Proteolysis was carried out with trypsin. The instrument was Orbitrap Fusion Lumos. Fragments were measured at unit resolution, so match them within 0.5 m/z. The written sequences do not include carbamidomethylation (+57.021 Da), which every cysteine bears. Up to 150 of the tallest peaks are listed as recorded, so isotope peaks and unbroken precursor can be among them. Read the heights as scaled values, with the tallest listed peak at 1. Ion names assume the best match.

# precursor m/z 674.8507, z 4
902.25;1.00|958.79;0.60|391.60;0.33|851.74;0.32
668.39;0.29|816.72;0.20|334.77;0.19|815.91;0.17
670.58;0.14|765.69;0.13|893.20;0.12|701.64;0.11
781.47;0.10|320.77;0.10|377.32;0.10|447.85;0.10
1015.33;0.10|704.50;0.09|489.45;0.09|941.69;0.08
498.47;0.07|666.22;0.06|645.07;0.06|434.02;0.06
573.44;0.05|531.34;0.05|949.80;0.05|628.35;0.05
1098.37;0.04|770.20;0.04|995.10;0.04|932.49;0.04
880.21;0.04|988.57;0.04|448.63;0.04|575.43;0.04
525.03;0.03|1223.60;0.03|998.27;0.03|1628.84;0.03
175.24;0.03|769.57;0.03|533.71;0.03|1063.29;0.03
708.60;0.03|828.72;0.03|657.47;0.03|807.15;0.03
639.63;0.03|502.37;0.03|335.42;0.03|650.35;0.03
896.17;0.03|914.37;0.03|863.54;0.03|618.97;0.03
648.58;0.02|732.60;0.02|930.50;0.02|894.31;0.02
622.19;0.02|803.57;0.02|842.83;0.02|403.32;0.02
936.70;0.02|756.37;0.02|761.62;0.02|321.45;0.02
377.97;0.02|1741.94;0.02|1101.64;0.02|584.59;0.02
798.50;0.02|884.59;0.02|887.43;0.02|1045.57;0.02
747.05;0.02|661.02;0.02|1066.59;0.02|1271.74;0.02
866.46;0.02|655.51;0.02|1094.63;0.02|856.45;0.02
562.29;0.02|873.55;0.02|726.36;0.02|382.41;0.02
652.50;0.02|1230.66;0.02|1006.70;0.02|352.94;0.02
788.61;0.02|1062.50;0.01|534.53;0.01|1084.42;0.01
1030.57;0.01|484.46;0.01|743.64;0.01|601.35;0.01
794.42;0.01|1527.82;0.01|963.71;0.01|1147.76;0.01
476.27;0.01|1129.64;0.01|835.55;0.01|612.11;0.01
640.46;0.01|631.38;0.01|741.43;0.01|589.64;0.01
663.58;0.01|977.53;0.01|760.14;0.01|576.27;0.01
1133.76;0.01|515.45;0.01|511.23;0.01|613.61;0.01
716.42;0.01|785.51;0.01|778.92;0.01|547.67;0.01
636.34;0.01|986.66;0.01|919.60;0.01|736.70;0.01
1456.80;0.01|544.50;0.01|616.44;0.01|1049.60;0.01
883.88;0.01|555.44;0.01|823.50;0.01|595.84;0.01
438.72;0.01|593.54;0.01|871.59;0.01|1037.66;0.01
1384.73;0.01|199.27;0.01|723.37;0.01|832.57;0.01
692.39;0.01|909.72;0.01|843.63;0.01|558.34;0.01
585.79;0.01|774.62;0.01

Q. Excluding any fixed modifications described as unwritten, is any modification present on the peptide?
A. No reportable modification.

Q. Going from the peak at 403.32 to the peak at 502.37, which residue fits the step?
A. The separation is 99.05, consistent with valine (V) at residue mass 99.07.

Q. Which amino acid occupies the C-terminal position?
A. That is arginine (R).

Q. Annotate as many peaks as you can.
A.
175.24,y1 +R
403.32,y3 +LD
502.37,y4 +V
573.44,y5 +A
930.50,y8 +DIE
645.07,y11++ +SRD
701.64,y12++ +L
815.91,y14++ +TQ
851.74,y15++ +A
902.25,y16++ +T
958.79,y17++ +I
1015.33,y18++ +L
531.34,b4
668.39,b5 +H
334.77,b5++
781.47,b6 +L
391.60,b6++
447.85,b7++ +I
498.47,b8++ +T
648.58,b11++ +ATQ
941.69,b16++
998.27,b17++ +I
1098.37,b19++ +EA
807.15,y14-H2O++
893.20,y16-H2O++
650.35,b5-H2O
489.45,b8-H2O++
765.69,y13++ or b20+++
670.58,p-H2O++++

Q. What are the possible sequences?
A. MRQDHLITATQLSRDDIEAVLDR
Assignment confidence: very strong